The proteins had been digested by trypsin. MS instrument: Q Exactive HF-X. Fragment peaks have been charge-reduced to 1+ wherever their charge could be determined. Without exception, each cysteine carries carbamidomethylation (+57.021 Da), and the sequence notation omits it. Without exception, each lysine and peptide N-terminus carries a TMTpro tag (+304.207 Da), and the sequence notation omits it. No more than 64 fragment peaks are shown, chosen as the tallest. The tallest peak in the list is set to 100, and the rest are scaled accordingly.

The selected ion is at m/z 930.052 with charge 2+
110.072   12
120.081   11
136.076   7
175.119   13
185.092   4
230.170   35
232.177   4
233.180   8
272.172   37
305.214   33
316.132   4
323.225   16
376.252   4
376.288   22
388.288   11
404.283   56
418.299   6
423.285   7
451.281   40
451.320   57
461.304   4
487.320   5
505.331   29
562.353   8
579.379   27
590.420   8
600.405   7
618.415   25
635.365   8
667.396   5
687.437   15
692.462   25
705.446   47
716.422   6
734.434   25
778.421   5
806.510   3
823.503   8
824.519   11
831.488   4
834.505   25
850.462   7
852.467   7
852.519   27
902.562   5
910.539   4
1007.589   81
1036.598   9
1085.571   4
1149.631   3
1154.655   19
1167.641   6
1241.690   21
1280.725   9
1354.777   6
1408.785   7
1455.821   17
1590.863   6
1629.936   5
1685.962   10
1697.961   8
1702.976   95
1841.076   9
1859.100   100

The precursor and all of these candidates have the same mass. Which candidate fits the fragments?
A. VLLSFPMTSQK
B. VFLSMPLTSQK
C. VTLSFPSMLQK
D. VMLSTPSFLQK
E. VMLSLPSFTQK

Pick C, VTLSFPSMLQK. Looking at matched b and y ions, we get 6 for A, 6 for B, 19 for C, 8 for D and 6 for E.

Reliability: 99%
Peak identities: 120.08 Imm-F, 185.09 int(PS), 305.21 intact tag, 316.13 int(PSM), 376.29 a1, 404.28 b1, 451.32 y1, 487.32 b2-H2O, 505.33 b2, 562.35 y2-NH3, 579.38 y2, 590.42 a3, 600.41 b3-H2O, 618.42 b3, 687.44 b4-H2O, 692.46 y3, 705.45 b4, 823.50 y4, 824.52 a5, 834.51 b5-H2O, 852.52 b5, 910.54 y5, 1007.59 y6, 1036.60 b7, 1149.63 b8-H2O, 1154.66 y7, 1167.64 b8, 1241.69 y8, 1280.73 b9, 1354.78 y9, 1408.79 b10, 1455.82 y10, 1859.10 precursor